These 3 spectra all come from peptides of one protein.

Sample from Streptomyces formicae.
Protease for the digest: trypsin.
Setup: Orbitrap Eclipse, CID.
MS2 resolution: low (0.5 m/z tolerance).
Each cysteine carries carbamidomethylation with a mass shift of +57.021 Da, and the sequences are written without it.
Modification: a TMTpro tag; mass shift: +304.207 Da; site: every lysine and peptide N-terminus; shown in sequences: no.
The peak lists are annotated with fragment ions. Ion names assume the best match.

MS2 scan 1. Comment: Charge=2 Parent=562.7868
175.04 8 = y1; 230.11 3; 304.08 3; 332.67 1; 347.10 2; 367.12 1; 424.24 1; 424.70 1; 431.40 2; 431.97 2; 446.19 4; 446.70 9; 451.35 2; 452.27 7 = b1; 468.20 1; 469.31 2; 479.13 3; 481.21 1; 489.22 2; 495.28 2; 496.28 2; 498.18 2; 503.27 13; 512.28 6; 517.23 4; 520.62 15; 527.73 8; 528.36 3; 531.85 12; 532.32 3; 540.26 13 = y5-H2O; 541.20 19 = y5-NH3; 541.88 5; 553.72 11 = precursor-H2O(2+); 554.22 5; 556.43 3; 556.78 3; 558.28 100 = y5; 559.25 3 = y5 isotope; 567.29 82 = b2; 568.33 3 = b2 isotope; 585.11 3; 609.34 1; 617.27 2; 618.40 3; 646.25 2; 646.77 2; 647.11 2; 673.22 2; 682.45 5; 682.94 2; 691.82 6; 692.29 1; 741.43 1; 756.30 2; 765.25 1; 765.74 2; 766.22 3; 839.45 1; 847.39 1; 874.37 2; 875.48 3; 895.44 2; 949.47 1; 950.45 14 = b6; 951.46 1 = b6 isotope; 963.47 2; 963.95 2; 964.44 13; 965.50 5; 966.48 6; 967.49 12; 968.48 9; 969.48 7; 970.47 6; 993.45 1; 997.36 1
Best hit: FDPNGDR - 0.95

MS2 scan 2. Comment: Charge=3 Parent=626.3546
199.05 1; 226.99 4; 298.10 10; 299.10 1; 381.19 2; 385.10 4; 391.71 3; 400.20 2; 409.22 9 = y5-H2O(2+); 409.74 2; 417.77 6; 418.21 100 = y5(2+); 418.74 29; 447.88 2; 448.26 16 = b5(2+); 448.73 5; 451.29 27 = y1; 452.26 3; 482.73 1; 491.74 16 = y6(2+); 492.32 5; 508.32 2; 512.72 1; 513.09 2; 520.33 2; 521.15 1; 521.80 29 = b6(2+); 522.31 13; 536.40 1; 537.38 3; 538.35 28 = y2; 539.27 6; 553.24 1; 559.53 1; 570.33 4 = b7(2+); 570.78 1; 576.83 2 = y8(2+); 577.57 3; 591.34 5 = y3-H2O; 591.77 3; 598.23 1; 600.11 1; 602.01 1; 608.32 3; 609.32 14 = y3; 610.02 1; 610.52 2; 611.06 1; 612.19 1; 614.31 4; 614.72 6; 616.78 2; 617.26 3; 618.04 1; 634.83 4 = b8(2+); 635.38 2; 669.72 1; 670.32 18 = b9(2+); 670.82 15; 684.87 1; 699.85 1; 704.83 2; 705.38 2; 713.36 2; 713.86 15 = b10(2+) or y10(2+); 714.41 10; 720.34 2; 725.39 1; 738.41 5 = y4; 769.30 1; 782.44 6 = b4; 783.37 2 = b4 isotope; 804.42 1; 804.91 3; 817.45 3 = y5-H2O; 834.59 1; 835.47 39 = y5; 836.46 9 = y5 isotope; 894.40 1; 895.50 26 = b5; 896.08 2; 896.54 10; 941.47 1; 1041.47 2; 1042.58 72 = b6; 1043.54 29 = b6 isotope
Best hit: FCLGLFPEASK - 0.99

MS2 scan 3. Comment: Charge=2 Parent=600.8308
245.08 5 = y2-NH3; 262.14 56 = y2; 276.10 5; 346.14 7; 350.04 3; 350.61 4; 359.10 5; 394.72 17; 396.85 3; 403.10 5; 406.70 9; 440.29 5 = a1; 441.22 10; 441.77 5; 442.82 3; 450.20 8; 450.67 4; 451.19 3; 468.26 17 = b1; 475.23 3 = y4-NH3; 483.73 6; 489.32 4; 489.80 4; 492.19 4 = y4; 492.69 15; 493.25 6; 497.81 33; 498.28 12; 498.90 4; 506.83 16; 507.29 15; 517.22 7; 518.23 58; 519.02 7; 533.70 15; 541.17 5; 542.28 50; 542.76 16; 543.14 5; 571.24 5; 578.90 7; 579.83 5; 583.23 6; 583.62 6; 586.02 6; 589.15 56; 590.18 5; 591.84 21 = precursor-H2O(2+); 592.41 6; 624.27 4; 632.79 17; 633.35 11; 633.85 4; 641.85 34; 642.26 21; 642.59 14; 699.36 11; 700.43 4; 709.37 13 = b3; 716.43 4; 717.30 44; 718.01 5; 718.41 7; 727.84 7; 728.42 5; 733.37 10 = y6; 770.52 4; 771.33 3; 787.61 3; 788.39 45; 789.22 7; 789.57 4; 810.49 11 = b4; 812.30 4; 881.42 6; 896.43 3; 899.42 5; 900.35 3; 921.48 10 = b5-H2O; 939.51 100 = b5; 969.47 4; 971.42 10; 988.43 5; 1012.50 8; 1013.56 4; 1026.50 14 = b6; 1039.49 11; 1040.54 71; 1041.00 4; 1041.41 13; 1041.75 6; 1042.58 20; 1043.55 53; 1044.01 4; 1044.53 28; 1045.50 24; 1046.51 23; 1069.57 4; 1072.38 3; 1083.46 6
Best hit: YQLTESR - 0.95

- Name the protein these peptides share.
  NADH-ubiquinone oxidoreductase chain M (KY5_4719, A0A291QE09).

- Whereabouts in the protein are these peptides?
  FDPNGDR (53-59), YQLTESR (60-66), FCLGLFPEASK (286-296).

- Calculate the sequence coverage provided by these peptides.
  The covered part amounts to 25 of 523 residues (5%).